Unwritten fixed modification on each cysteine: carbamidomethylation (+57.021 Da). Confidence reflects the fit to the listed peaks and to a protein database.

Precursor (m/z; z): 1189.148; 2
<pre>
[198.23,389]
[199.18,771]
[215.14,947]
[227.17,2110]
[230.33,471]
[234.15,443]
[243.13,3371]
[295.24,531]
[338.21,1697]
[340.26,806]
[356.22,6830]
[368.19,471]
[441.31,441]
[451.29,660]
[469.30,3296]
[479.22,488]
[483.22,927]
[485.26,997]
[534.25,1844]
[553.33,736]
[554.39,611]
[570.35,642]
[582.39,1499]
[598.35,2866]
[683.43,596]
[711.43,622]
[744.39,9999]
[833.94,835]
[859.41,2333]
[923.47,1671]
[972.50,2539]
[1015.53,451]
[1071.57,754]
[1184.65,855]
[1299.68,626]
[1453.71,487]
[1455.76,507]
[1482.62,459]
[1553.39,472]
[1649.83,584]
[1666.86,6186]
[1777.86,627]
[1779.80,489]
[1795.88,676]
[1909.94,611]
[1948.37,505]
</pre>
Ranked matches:
1. ELLLLEPNGVDLVLDPLGGADSK | 99%
PTMs: none; Share of listed intensity explained: 80%; Source protein: Enoyl reductase (ER) domain-containing protein (TRIADDRAFT_13142, B3S5H8); Location: 199-221; Order not shown by the fragments: E1-L2, P7-N8, G9-V10, P16-L17, G18-D21, S22-K23
Interpreted peaks: 744.39 -> y8 | 356.22 -> b3 | 1666.86 -> y17 | 243.13 -> b2 | 469.30 -> b4 | 972.50 -> y10 | 859.41 -> y9 | 227.17 -> int. LL | 534.25 -> y6 | 338.21 -> b3-H2O | 582.39 -> b5 | 215.14 -> a2 | 483.22 -> int. PNGVD | 1184.65 -> y12 | 833.94 -> y17 2+ | 340.26 -> int. LLL | 199.18 -> int. LL-CO | 1071.57 -> y11 | 451.29 -> b4-H2O | 1299.68 -> y13 | 711.43 -> b6 | 554.39 -> a5 | 683.43 -> a6 | 1649.83 -> y17-NH3 | 1455.76 -> y15 | 368.19 -> int. PNGV | 234.15 -> y2 | 441.31 -> a4

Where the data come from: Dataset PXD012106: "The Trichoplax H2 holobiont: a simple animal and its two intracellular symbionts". Derived from Trichoplax sp. H2. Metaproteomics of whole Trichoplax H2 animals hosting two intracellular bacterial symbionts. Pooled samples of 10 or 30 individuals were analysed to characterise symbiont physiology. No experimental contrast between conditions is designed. Experimental condition: material: whole animals. Digestion enzyme: trypsin. Spectra were acquired by HCD fragmentation; the instrument was Q Exactive.